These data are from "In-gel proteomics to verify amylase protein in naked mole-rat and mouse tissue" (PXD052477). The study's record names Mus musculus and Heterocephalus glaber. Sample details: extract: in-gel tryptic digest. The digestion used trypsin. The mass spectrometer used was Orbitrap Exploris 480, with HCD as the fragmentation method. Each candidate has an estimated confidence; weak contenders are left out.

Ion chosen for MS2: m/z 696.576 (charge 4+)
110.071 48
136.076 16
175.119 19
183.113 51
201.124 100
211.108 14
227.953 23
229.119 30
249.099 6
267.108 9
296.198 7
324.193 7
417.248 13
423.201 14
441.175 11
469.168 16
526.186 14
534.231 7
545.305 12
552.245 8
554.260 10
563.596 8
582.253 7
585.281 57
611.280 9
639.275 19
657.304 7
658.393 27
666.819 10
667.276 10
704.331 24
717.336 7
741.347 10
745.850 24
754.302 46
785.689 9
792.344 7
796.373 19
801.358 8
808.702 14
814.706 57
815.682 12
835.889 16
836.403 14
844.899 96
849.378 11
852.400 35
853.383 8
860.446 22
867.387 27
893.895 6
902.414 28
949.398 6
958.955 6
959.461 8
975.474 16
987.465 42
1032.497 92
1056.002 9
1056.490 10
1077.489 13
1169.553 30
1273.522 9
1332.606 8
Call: EVISDEHGIDPTGTYHGDSDLQLER
Reliability: confident
Modified residues: none | Calculated mass: 2782.2682 Da | Bonds covered: 20 of 24 | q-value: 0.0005 | Observed mass: 2782.275 Da | Specificity: one end was not made by the enzyme | Stretches of unproven order: E1-V2, D5-E6, S19-D20, L23-E24
Ion assignments:
110.071 → imm H
136.076 → imm Y
175.119 → y1+
201.124 → a2+
211.108 → b2-H2O+
229.119 → b2+
249.099 → internal EH-H2O
267.108 → internal EH
324.193 → b3-H2O+
417.248 → y3+
423.201 → internal HGID
469.168 → internal SDEH
545.305 → y4+
563.596 → y15+++
585.281 → y10++
611.280 → y22++++
657.304 → internal PTGTYH
658.393 → y5+
666.819 → y11++
704.331 → y19+++
717.336 → y12++
745.850 → y13++
785.689 → y21+++
792.344 → b7-H2O+
796.373 → y14++
814.706 → y22+++
835.889 → y15-H2O++
844.899 → y15++
849.378 → b8-H2O+
852.400 → y23+++
860.446 → y7+
867.387 → b8+
893.895 → y16-NH3++
902.414 → y16++
958.955 → y17++
959.461 → y17++ 13C
975.474 → y8+
987.465 → y18++
1032.497 → y9+
1056.002 → y19++
1077.489 → b10-H2O+
1169.553 → y10+
1332.606 → y11+